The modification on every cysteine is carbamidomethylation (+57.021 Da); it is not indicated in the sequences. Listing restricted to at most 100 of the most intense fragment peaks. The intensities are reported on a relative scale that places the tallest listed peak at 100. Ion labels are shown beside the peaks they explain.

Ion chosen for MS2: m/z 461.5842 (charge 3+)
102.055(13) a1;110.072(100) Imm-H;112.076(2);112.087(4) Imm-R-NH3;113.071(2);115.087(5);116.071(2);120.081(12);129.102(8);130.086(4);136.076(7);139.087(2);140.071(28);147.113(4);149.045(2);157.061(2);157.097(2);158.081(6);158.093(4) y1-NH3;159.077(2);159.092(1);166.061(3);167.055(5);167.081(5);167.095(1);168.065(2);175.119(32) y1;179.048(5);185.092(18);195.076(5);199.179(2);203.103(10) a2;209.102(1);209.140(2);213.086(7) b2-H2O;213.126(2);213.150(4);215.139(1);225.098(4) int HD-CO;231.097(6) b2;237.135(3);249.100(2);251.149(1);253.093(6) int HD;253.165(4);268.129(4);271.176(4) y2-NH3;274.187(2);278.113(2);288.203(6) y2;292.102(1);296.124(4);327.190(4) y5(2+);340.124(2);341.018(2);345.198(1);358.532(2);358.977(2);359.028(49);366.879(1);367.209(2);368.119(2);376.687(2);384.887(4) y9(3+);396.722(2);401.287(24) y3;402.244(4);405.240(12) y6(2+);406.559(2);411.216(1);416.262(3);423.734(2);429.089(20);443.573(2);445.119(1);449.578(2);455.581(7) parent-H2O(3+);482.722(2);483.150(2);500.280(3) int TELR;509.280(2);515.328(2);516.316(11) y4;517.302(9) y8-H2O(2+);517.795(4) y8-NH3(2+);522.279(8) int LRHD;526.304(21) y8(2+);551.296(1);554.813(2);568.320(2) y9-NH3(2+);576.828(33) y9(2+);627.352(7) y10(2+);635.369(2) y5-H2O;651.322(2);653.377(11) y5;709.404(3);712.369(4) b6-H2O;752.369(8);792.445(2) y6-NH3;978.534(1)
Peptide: ETTELRHDLLR
Certainty: 99%
Next best: n/a
Mods: none; Precursor error: -0.4 ppm; Cleavages seen: 9 of 10; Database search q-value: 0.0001; Protein match: Fibrinogen C-terminal domain-containing protein (DPMN_003183, A0A9D4MND7); Species: Dreissena polymorpha; Measured neutral mass: 1381.731 Da; Order not fixed by the main ion series: E4-L5

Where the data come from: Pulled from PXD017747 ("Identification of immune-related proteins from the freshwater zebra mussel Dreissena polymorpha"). The sample was sourced from Dreissena polymorpha. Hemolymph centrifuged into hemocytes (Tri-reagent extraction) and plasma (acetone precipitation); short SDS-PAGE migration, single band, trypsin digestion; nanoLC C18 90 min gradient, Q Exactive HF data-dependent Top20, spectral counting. Protein cleavage by trypsin. MS/MS acquired on Q Exactive HF.